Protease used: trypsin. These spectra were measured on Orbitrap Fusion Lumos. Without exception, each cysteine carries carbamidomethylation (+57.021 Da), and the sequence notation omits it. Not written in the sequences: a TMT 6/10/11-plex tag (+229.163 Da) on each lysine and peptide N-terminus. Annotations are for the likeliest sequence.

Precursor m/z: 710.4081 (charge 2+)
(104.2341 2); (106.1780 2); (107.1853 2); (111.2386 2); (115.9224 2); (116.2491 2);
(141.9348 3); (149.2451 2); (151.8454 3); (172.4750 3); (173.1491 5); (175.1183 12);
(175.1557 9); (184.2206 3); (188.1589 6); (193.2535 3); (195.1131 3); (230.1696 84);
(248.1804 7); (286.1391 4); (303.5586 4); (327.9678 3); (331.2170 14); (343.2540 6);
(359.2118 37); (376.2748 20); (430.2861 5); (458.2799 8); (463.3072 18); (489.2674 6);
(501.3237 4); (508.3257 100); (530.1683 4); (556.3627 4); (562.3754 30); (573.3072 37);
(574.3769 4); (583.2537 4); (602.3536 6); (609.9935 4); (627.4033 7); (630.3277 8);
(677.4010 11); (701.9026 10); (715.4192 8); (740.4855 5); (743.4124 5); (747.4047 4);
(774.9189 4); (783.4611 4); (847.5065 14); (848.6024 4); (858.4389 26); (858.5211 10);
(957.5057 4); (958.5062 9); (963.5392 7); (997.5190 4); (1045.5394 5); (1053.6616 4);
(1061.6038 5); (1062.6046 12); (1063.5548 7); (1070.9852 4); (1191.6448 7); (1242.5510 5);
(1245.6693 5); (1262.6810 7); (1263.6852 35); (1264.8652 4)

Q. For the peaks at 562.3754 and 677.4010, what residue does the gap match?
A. The spacing of 115.0256 matches aspartate (D), whose residue mass is 115.0269.

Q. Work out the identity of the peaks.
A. [(376.2748, "y(1)"), (463.3072, "y(2)"), (562.3754, "y(3)"), (677.4010, "y(4)"), (847.5065, "y(6)"), (1061.6038, "y(8)"), (359.2118, "b(1)"), (458.2799, "b(2)"), (573.3072, "b(3)"), (630.3277, "b(4)"), (743.4124, "b(5)"), (858.4389, "b(6)"), (957.5057, "b(7)"), (331.2170, "a(1)"), (430.2861, "a(2)"), (715.4192, "a(5)"), (286.1391, "int(DGL)"), (230.1696, "cleaved tag")]

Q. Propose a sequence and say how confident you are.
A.
1) EVDGLDVSK (99%)